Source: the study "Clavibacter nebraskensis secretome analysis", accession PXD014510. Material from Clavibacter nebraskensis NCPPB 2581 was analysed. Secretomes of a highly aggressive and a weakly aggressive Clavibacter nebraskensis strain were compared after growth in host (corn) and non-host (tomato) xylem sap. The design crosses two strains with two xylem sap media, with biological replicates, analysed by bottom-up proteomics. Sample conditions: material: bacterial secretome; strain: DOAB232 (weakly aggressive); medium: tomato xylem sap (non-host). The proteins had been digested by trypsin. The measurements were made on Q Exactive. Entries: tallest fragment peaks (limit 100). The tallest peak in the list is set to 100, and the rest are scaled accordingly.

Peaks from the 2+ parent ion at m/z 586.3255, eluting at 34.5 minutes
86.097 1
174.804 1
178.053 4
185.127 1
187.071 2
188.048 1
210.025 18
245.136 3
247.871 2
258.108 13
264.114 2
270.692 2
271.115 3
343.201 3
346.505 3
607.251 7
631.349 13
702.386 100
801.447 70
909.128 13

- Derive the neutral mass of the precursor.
  Mass (neutral) 1170.636 Da, computed as (m/z − 1.00728) × 2.

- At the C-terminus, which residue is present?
  Arginine, i.e. R.

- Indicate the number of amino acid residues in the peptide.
  Its length is 11 residues.

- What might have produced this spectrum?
  GEALVASLQQR (prob. 99%)

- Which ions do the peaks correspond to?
  - 86.097: imm. L/I
- 185.127: int(AL)
- 187.071: b2
- 258.108: b3
- 631.349: y5
- 702.386: y6
- 801.447: y7

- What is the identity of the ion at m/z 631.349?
  It is y5 at m/z 631.349: the last 5 residues (SLQQR), charge 1+.

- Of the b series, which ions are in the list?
  b2 and b3.

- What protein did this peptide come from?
  Fe3+-siderophore ABC transporter,substrate binding protein (CMN_00335, A0AAI8ZG53), residues 198 to 208.

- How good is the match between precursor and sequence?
  Calculated m/z 586.3251 implies an error of +0.6 ppm.